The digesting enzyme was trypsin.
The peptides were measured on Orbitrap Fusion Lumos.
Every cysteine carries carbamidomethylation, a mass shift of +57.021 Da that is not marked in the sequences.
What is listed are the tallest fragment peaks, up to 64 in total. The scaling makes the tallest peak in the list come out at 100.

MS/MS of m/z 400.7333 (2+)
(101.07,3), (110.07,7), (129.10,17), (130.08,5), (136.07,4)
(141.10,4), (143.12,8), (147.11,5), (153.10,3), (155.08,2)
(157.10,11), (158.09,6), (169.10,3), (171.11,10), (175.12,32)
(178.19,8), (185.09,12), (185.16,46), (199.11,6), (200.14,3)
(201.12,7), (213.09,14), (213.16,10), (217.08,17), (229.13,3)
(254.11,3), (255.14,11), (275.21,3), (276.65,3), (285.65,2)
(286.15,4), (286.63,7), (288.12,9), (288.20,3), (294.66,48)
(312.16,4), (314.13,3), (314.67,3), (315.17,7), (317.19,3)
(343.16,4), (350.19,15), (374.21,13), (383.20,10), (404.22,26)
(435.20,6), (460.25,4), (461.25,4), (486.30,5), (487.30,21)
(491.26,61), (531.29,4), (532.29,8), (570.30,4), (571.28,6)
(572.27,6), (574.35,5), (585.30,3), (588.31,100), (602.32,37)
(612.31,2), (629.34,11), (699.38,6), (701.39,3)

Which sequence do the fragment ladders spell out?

The neutral mass of the precursor (m/z 400.7333, 2+) is 799.452 Da.

y series | from C-terminus | start H2O + H+ (19.018):
y1 175.12: +156.10 = R
y3 317.19: +142.07 = possibly A + A
y4 404.22: +87.03 = S
y5 491.26: +87.04 = S
y6 588.31: +97.05 = P
y7 701.39: +113.08 = L/I
Difference between MH+ and the last y ion: 99.07 = V

Sequence with mass gaps: VLPSS<gap 142.07>R. L stands for leucine or isoleucine, which have the same mass.

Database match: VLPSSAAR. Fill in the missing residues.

Gap 142.07 -> AA (142.074)
The peptide's calculated mass is 799.455 Da.

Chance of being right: 99%
Matched peaks: y1 +R 175.12; y3 +AA 317.19; y4 +S 404.22; y5 +S 491.26; y6 +P 588.31; y6^2+ 294.66; y7 +L 701.39; b2 +VL 213.16; y1-17 158.09; y2-17 229.13; y6-18 570.30; y6-17 571.28; y6-18^2+ 285.65; a2 185.16; int(PS-28) 157.10; int(PS) 185.09; int(PSSA) 343.16